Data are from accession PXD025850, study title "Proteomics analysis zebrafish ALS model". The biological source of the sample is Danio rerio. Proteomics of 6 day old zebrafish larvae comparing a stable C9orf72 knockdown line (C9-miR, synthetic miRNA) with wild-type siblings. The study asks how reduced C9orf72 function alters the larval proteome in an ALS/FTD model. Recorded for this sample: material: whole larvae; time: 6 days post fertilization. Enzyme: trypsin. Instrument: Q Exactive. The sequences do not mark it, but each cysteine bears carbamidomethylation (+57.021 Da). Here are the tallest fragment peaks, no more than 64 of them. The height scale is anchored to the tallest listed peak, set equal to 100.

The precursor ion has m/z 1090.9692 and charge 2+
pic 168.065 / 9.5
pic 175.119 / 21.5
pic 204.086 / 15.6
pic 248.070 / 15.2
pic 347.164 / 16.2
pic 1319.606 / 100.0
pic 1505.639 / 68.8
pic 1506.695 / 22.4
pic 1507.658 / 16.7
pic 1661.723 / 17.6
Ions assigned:
  175.119 y1
  347.164 y3
  1319.606 y13
  248.070 b2
Hits:
* SCNSAGVGEPSEETGATTVGDR (prob. 60%)
Precursor neutral mass: 2179.924 Da